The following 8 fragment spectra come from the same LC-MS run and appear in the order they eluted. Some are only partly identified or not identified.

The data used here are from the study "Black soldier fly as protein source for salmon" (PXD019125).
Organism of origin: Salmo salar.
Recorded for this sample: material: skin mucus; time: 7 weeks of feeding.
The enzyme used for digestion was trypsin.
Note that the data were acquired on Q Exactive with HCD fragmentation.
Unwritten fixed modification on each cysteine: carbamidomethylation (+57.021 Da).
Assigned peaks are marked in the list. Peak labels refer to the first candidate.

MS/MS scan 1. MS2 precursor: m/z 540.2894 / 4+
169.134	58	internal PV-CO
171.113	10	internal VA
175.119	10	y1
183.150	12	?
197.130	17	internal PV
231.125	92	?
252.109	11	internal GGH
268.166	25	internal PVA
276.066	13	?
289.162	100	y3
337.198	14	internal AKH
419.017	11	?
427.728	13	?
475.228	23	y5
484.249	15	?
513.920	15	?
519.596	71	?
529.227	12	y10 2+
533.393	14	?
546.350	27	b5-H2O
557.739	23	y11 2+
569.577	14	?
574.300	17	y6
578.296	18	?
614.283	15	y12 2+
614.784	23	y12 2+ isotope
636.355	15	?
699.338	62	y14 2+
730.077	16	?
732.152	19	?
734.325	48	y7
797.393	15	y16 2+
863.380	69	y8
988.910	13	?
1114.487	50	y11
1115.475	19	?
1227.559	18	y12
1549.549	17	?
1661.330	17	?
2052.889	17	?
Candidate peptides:
#1 VKAKHPVAVLGGHECVADGGR picked at isotope +1: secure
Order not fixed by the main ion series: V1-H5, P6-V7, A8-V9, G12-H13, A17-D18

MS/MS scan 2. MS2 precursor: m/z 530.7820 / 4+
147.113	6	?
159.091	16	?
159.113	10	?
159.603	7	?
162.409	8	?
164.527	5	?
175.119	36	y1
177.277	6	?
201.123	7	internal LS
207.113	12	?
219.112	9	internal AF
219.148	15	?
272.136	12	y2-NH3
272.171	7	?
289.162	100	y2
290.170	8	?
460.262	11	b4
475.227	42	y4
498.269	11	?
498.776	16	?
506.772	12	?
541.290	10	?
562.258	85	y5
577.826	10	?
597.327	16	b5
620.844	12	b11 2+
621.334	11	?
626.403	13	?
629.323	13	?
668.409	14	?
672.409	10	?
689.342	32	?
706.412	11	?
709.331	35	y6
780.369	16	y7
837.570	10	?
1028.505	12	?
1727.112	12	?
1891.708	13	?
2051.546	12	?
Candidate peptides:
#1 RFVGHTKDVLSVAFSADNR picked at isotope +1: secure
Order not fixed by the main ion series: R1-G4, T6-S11, A16-D17

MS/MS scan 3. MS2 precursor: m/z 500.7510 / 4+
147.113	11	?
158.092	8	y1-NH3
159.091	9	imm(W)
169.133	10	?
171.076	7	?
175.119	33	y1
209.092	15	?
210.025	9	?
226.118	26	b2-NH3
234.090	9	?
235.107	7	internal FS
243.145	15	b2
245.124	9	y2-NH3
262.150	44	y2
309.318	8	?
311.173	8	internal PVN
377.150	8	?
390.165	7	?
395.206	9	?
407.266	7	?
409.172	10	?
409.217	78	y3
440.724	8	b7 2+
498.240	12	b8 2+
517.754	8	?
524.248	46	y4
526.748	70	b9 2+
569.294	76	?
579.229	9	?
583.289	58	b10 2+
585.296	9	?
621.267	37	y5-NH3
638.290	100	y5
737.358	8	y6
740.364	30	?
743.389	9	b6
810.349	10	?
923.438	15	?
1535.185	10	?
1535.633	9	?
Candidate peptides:
#1 NKSWNIHDGLPVNDFSR picked at isotope +1: secure
Order not fixed by the main ion series: N1-K2, S3-I6

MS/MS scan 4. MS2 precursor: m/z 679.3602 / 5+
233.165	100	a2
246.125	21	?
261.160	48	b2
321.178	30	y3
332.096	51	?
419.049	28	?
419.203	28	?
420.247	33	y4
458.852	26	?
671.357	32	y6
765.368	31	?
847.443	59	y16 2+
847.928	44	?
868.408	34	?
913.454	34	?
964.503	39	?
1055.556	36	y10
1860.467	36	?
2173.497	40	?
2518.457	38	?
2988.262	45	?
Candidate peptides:
#1 FLVHNIKELEVLMMSNKTHAAEIAHNVSSK picked at isotope +2: uncertain
#2 FLVHNIKELEVLMMSN[+0.9840]KTHAAEIAHNVSSK picked at isotope +1: outside chance
#3 FLVHNVKELEVLM[+15.9949]MSNKTHAAEIAHNVSSK: outside chance

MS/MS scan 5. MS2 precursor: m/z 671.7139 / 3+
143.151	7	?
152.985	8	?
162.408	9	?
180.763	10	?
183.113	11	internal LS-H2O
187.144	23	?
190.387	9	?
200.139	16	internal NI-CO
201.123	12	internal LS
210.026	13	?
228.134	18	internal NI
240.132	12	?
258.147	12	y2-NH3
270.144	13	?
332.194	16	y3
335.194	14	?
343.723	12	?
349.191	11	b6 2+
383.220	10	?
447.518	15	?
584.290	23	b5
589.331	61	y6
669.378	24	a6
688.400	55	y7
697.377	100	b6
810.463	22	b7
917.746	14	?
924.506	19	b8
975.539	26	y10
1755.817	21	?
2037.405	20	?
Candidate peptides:
#1 QRQGNIINLSSLVGSIGQK picked at isotope +1: probable
Order not fixed by the main ion series: Q1-N5, S10-L12, G14-I16, G17-K19

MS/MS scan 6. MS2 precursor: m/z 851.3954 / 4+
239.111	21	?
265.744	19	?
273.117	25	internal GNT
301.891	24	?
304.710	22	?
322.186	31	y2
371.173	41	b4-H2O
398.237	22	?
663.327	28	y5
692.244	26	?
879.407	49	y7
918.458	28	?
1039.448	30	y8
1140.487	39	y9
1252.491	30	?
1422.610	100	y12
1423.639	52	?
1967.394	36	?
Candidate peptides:
#1 MGLSLMGNTLDAGCYKAPVPGQTCSEGFHFR picked at isotope +1: uncertain

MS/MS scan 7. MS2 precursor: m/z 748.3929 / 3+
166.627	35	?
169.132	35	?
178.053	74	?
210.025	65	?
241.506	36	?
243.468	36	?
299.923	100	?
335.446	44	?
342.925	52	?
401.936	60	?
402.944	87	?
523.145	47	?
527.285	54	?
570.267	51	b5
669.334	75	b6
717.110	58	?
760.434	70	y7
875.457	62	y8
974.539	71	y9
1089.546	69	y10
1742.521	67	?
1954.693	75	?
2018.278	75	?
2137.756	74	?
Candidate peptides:
#1 HVDFAVLELQDVDTSNGLLR picked at isotope +2: probable
Order not fixed by the main ion series: H1-A5, L7-Q10, T14-R20

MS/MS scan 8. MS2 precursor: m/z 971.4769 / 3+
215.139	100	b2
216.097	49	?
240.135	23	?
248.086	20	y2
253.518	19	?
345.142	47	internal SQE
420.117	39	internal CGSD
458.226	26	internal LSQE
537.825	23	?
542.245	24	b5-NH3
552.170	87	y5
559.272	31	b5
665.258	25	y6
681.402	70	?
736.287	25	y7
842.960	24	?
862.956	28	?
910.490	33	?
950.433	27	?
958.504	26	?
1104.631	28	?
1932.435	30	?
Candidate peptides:
#1 TLSQEILDDTKGDYEKILLALCGSDN picked at isotope +1: uncertain